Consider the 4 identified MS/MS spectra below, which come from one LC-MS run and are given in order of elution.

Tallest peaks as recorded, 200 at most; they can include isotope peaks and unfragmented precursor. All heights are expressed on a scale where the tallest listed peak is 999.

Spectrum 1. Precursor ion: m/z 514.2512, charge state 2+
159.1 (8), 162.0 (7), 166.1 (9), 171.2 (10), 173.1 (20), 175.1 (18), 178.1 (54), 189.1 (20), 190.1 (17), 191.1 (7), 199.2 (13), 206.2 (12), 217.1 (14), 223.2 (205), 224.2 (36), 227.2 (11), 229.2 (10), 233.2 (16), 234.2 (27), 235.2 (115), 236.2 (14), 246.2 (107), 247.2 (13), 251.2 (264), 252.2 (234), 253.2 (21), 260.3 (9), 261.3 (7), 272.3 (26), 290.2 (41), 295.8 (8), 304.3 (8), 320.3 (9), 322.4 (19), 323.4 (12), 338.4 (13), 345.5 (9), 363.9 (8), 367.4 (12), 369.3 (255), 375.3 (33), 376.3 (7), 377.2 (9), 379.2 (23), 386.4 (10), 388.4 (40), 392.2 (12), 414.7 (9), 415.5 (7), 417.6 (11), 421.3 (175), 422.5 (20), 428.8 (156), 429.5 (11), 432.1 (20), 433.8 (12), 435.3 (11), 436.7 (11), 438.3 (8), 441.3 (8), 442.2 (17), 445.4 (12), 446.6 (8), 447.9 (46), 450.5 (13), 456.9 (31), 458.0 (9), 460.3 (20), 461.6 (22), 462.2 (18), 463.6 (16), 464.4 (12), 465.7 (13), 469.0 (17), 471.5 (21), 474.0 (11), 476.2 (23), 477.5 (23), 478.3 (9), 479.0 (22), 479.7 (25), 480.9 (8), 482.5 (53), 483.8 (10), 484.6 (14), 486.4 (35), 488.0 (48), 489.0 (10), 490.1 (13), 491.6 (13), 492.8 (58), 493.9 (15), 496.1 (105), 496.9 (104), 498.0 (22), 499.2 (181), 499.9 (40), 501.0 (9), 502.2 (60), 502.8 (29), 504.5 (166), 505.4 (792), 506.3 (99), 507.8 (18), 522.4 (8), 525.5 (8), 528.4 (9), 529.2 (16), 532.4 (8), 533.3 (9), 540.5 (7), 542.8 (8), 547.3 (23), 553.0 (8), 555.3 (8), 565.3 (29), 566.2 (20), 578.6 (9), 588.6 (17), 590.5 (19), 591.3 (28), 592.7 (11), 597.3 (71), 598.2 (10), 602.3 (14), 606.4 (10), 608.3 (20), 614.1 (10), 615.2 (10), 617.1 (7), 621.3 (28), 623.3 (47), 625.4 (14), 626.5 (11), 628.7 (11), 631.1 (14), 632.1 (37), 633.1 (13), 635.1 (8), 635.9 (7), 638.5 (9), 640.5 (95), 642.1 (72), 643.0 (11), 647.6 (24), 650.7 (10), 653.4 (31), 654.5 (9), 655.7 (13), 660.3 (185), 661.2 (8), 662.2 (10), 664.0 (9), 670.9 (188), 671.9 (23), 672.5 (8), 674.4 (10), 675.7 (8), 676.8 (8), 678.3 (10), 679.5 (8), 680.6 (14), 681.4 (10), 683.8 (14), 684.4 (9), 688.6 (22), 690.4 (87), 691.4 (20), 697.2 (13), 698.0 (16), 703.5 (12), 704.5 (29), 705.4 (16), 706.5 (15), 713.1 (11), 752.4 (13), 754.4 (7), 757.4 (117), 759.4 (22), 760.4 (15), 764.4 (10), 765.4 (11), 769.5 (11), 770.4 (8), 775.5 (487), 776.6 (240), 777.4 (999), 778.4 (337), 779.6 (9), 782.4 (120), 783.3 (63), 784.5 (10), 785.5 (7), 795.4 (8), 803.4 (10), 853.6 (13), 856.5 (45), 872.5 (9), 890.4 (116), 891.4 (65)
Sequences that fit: {"HISWEEAR": "almost certain, 99%"}
Monoisotopic mass: 1026.4883 Da; Error: -0.4 ppm; Organism: Magallana gigas
Marked peaks:
* 223.2 = a2
* 246.2 = y2
* 251.2 = b2
* 375.3 = y3
* 376.3 = y3 13C
* 505.4 = precursor-H2O^2
* 653.4 = b5
* 654.5 = b5 13C
* 690.4 = y5
* 691.4 = y5 13C
* 759.4 = y6-H2O
* 777.4 = y6
* 778.4 = y6 13C
* 782.4 = b6
* 783.3 = b6 13C
* 890.4 = y7
* 891.4 = y7 13C

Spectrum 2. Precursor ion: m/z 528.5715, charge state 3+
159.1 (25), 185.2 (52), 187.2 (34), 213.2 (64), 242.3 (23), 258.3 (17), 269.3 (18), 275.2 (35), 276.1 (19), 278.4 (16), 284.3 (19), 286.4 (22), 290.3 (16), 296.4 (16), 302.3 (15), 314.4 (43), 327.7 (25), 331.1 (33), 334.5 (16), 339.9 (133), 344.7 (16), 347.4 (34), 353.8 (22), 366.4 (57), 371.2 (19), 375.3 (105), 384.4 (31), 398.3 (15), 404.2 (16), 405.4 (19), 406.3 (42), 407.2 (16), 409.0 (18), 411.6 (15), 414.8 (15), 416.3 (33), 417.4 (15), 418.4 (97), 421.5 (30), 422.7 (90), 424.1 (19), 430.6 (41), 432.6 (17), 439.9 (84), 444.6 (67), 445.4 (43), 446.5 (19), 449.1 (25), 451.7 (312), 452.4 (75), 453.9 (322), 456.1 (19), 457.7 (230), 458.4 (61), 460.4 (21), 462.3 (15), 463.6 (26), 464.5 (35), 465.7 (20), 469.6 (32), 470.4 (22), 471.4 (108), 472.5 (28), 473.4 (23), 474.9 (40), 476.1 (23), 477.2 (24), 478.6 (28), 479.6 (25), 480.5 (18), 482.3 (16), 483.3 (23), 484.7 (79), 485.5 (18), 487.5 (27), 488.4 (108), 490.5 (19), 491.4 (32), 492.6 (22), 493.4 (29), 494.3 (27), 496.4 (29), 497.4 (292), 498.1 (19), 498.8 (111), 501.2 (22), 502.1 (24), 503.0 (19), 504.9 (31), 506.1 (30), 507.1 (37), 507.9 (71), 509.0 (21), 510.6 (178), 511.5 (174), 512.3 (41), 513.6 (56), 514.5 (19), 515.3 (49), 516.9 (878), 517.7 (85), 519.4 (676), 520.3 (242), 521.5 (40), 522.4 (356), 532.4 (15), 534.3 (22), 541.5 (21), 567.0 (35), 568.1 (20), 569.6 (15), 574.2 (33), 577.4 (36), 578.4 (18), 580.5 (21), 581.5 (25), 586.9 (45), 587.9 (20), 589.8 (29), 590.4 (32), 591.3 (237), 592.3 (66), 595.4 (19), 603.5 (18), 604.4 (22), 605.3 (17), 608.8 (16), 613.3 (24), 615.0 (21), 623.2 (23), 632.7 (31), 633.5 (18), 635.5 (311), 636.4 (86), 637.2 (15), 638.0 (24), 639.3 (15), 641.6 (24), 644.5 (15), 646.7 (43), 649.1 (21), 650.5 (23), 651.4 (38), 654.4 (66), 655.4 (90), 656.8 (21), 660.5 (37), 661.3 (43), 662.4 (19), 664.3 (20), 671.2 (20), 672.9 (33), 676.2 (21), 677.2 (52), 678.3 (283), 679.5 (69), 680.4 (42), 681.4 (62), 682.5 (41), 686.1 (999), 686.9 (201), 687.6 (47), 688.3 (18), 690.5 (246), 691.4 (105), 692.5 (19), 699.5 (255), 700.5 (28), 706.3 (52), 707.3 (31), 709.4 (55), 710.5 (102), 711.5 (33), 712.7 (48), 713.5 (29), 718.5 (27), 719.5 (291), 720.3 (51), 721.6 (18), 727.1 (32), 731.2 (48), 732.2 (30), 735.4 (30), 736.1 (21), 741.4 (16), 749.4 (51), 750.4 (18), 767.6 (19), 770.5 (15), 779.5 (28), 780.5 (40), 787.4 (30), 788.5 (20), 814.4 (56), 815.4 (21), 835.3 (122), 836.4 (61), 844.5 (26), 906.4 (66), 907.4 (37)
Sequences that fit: {"DADKFEEASGQMQK": "almost certain, 99%"}
Monoisotopic mass: 1582.6933 Da; Error: -0.4 ppm; Organism: Magallana gigas
Marked peaks:
* 187.2 = b2
* 275.2 = y2
* 339.9 = y6^2
* 375.3 = y7^2
* 406.3 = y3
* 407.2 = y3 13C
* 418.4 = b7^2
* 439.9 = y8^2
* 453.9 = b8^2
* 488.4 = b9-H2O^2
* 497.4 = b9^2
* 516.9 = b10-H2O^2
* 534.3 = y4
* 577.4 = b5
* 578.4 = b5 13C
* 591.3 = y5
* 592.3 = y5 13C
* 655.4 = b12^2
* 678.3 = y6
* 679.5 = y6 13C
* 690.5 = y12-H2O^2
* 699.5 = y12^2
* 706.3 = b6
* 707.3 = b6 13C
* 710.5 = b13-H2O^2
* 719.5 = b13^2
* 749.4 = y7
* 750.4 = y7 13C
* 835.3 = b7
* 836.4 = b7 13C
* 906.4 = b8
* 907.4 = b8 13C

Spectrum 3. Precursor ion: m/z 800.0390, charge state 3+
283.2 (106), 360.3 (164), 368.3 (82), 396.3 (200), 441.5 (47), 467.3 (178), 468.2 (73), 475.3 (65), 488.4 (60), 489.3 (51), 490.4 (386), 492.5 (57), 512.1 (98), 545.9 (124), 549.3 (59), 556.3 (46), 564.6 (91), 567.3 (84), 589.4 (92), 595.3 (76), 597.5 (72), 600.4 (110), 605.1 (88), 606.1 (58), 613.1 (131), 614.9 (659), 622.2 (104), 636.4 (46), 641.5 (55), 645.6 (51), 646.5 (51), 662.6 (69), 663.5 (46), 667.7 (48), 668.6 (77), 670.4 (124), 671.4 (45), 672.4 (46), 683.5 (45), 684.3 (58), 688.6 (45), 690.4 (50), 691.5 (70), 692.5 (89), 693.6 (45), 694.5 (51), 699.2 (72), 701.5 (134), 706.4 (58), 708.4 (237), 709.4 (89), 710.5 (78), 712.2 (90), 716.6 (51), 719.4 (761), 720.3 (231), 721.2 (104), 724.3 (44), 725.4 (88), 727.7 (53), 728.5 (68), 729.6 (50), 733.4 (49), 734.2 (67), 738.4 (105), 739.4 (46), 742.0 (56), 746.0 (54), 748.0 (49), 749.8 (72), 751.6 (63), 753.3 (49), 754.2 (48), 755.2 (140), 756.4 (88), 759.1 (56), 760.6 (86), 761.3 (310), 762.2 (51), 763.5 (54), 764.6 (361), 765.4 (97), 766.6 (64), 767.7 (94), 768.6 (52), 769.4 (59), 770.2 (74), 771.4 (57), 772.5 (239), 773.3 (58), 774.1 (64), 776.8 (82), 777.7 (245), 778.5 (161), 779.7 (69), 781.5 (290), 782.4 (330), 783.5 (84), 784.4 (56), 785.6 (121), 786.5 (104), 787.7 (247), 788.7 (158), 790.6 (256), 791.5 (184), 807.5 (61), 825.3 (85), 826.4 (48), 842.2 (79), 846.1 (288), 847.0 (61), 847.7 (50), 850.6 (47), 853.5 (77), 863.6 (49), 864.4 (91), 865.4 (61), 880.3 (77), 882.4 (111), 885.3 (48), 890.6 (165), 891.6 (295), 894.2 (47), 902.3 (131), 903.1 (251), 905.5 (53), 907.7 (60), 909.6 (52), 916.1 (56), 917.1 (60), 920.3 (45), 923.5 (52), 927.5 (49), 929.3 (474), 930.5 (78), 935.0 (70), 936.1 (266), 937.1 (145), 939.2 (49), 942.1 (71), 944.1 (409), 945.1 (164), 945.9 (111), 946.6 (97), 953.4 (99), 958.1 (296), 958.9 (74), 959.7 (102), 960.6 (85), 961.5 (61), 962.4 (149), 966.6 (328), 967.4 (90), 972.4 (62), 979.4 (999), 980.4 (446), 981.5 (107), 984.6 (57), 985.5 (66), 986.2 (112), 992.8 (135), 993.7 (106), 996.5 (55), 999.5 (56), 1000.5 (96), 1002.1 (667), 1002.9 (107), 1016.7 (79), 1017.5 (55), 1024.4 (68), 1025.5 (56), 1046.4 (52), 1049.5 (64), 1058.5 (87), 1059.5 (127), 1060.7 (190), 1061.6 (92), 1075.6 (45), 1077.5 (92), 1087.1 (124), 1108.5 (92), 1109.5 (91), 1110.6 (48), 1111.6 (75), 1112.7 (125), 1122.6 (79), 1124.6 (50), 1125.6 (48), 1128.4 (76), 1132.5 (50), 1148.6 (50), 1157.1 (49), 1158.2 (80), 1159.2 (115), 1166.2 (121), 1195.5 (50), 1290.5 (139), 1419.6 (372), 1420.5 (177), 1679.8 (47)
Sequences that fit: {"(pyro)-QNGLAQLVHDC(cam)AEPYPFYHR": "almost certain, 99%"}
Monoisotopic mass: 2397.0960 Da; Error: -0.4 ppm
Marked peaks:
* 283.2 = b3
* 360.3 = y5^2
* 396.3 = b4
* 467.3 = b5
* 468.2 = b5 13C
* 490.4 = y7^2
* 595.3 = b6
* 622.2 = y4
* 670.4 = y10^2
* 708.4 = b7
* 709.4 = b7 13C
* 719.4 = y5
* 720.3 = y5 13C
* 807.5 = b8
* 846.1 = y13^2
* 864.4 = y6-H2O
* 882.4 = y6
* 902.3 = y14^2
* 953.4 = b17-H2O^2
* 962.4 = b17^2 or y7-NH3
* 966.6 = y15^2
* 979.4 = y7
* 980.4 = y7 13C
* 1002.1 = y16^2
* 1058.5 = y17^2
* 1059.5 = b10
* 1087.1 = y18^2
* 1108.5 = y8
* 1112.7 = b19^2
* 1290.5 = b12
* 1419.6 = b13
* 1420.5 = b13 13C
* 1679.8 = b15

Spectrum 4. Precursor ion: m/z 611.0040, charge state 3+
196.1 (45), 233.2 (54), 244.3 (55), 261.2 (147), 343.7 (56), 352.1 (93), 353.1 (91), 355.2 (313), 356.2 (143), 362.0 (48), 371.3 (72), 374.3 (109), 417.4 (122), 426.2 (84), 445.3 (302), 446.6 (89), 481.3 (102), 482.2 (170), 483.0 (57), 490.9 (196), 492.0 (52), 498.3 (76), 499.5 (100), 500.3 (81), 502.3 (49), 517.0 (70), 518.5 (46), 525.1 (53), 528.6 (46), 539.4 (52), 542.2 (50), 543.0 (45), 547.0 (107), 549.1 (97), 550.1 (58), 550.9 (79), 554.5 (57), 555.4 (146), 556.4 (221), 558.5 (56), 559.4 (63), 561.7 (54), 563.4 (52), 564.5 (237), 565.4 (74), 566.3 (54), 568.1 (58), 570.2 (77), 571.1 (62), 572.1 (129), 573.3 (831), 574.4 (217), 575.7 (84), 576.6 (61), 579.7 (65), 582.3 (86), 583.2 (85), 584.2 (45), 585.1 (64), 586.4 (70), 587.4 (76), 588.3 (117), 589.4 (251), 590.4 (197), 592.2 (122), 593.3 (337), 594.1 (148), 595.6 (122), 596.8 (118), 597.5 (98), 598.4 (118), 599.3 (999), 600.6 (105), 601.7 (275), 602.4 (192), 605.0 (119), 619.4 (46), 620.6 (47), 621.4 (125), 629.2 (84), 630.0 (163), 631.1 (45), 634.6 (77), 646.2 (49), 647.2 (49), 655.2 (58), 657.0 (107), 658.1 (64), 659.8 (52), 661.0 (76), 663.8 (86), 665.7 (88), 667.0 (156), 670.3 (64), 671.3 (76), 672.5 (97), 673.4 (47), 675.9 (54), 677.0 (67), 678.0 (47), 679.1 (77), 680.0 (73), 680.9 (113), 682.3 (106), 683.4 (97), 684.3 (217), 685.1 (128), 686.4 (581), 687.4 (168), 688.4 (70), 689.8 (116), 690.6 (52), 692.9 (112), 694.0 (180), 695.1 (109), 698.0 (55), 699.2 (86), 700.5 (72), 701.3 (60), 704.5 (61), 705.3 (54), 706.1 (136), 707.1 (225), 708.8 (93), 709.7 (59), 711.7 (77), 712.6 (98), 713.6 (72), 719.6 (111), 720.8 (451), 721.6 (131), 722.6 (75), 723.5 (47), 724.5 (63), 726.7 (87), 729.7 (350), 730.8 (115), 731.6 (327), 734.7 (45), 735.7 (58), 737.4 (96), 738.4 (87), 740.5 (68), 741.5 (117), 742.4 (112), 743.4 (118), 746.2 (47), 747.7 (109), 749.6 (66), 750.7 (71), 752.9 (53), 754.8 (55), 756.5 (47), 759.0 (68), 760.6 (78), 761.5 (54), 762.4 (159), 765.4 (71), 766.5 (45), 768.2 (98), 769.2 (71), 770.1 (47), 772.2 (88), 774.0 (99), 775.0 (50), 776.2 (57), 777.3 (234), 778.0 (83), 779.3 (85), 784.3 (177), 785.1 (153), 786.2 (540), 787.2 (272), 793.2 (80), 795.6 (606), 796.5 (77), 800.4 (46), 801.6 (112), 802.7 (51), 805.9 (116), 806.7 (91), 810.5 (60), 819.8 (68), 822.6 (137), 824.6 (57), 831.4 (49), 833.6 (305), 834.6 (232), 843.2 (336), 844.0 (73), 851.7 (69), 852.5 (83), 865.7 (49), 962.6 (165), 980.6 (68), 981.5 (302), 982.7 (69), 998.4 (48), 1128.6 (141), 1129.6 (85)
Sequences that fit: {"QIQEKLEEFIQALNK": "almost certain, 99%"}
Monoisotopic mass: 1829.9887 Da; Error: +0.8 ppm
Marked peaks:
* 261.2 = y2
* 374.3 = y3
* 417.4 = y7^2
* 445.3 = y4
* 573.3 = y5
* 574.4 = y5 13C
* 630.0 = b10^2
* 667.0 = y11^2
* 686.4 = y6
* 687.4 = y6 13C
* 694.0 = b11^2
* 729.7 = b12^2
* 731.6 = y12^2
* 740.5 = b6
* 786.2 = b13^2
* 795.6 = y13^2
* 833.6 = y7
* 843.2 = b14^2
* 962.6 = y8
* 998.4 = b8

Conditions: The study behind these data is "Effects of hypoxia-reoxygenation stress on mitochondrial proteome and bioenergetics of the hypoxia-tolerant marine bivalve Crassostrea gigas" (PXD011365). Sample source (organism): Magallana gigas. Conditions of this sample: material: gill mitochondria; extract: phosphoprotein-enriched mitochondrial proteins. The protein sample was treated with trypsin for digestion. Ion dissociation was performed by CID. Low-resolution MS/MS; allow 0.5 m/z on fragment masses.